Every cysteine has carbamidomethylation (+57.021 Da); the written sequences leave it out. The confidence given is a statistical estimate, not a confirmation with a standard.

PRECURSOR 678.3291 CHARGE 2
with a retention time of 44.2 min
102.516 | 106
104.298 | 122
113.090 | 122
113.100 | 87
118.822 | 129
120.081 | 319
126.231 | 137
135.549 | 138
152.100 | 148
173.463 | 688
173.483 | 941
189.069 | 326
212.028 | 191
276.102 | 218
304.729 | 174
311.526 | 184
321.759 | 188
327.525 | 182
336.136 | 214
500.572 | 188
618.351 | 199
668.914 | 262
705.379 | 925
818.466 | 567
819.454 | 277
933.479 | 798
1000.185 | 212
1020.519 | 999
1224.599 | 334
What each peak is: 618.351 (y6), 705.379 (y7), 818.466 (y8), 933.479 (y9), 1020.519 (y10), 1224.599 (y12), 189.069 (b2), 336.136 (b3), 120.081 (F immonium)
Leading candidate: MGFSDLSTEAGLK
Reliability: very high, 99%
Modified residues: none
Cleavages seen: 7 of 12
Organism: Schizosaccharomyces japonicus
Measured neutral mass: 1354.644 Da
Order taken from the database: T8-K13

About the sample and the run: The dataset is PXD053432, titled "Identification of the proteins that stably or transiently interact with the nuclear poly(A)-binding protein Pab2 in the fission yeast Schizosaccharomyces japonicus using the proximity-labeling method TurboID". Sample origin: Schizosaccharomyces japonicus. Protein digestion was performed with trypsin. Spectra from Orbitrap Fusion, fragmentation method HCD.